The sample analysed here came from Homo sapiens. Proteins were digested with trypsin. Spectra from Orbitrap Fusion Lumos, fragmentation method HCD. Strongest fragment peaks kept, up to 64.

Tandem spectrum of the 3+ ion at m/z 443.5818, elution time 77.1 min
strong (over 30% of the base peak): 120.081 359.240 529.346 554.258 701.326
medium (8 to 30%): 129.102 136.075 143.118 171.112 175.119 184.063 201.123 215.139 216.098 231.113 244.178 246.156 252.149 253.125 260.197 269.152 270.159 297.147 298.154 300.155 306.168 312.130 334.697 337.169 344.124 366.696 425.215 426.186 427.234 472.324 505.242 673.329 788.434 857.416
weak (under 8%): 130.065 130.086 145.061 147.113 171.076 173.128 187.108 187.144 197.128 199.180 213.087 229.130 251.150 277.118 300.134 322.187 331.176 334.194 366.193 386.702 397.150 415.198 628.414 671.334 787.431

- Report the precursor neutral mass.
  1327.724 Da, i.e. (m/z − 1.00728) × 3.

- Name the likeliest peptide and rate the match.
  #1 SSHLEFVGILAR	almost certain

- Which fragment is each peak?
  immonium F 120.081 | int. GI-CO 143.118 | int. GI 171.112 | y1 175.119 | y2-NH3 229.130 | y2 246.156 | int. HL 251.150 | int. EF 277.118 | b3 312.130 | y3 359.240 | b4 425.215 | y4 472.324 | y5 529.346 | b5 554.258 | y6 628.414 | a6 673.329 | b6 701.326 | b8 857.416